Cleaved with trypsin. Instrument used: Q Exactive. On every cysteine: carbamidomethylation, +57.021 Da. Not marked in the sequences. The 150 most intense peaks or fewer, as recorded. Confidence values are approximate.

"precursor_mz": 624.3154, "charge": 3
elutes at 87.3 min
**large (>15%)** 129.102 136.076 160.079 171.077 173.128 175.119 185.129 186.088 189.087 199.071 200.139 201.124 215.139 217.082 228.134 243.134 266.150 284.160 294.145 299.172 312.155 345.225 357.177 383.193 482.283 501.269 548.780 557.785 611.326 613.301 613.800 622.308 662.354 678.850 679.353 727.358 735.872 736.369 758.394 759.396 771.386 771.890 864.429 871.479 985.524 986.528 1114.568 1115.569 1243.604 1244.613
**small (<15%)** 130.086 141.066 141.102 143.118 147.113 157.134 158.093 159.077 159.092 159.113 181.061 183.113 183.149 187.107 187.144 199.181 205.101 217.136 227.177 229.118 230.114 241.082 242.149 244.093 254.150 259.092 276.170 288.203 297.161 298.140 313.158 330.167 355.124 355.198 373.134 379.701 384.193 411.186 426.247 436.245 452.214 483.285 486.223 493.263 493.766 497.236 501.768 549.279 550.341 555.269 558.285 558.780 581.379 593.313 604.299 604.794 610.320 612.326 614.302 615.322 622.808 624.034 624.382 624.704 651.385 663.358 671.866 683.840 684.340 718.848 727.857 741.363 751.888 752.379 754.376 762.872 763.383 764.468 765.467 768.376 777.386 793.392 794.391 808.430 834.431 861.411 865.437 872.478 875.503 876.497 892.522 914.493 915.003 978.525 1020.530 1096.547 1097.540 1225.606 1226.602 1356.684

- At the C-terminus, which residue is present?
  Arginine, i.e. R.

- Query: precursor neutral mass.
  The m/z less the proton mass (1.00728), all multiplied by 3, is 1869.924 Da.

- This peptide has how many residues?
  Its length is 16 residues.

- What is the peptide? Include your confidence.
  ESLANLEENLFEHGIR 99%

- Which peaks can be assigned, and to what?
  y(6) = 758.394 | b(3)-H2O = 312.155 | y(4) = 482.283 | y(5) = 611.326 | y(1) = 175.119 | y(9) = 1114.568 | y(3) = 345.225 | b(2)-H2O = 199.071 | y(8) = 985.524 | y(7) = 871.479 | internal AN = 186.088 | y(11)++ = 678.850 | y(10) = 1243.604 | b(4)-H2O = 383.193 | y(10)++ = 622.308 | internal LAN = 299.172 | b(2) = 217.082 | internal NL = 228.134 | y(9) iso1 = 1115.569 | y(6) iso1 = 759.396 | a(2) = 189.087 | internal SL = 201.124 | y(12)++ = 735.872 | y(10)-H2O++ = 613.301 | y(13)++ = 771.386 | y(10) iso1 = 1244.613 | y(11)++ iso1 = 679.353 | y(9)++ = 557.785 | internal NLE = 357.177 | y(9)-H2O++ = 548.780 | y(10)-H2O++ iso1 = 613.800 | internal SL-CO = 173.128 | internal LE-CO = 215.139 | y(8) iso1 = 986.528 | internal LE = 243.134 | y(12)++ iso1 = 736.369 | y(12)-NH3++ = 727.358 | y(13)++ iso1 = 771.890 | internal LA = 185.129 | internal EEN-H2O = 355.124 | y(4) iso1 = 483.285 | internal LA-CO = 157.134 | internal SL-H2O = 183.113 | y(9)-H2O++ iso1 = 549.279 | internal NLEE = 486.223 | b(3) = 330.167 | y(7) iso1 = 872.478 | y(13)-NH3++ = 762.872 | y(10)++ iso1 = 622.808 | y(5) iso1 = 612.326 | internal EN = 244.093 | y(8)++ = 493.263 | b(6)-H2O = 610.320 | b(5)-H2O = 497.236 | internal EEN = 373.134 | y(9)++ iso1 = 558.285 | y(9)-NH3 = 1097.540 | b(3)-H2O iso1 = 313.158 | y(6)++ = 379.701 | y(10)-H2O = 1225.606 | y(2) = 288.203 | internal EE-H2O = 241.082 | y(1)-NH3 = 158.093 | internal EE = 259.092 | y(6)-NH3 = 741.363 | y(8)++ iso1 = 493.766 | y(10)-H2O iso1 = 1226.602 | y(12)-NH3++ iso1 = 727.857 | y(11) = 1356.684 | y(9)-H2O = 1096.547 | y(5)-H2O = 593.313 | b(4)-H2O iso1 = 384.193 | y(10)-H2O++ iso2 = 614.302 | y(7)++ = 436.245 | y(5)-H2O++ = 297.161
Further peaks fit a co-eluting peptide: KASDFLMALQLTGAFKK, 3+, precursor 623.68. Ions: y(1) = 147.113 | b(2) = 200.139 | y(6) = 651.385 | b(6) = 662.354 | y(7) = 764.468 | b(7) = 793.392 | b(8) = 864.429 | y(8) = 892.522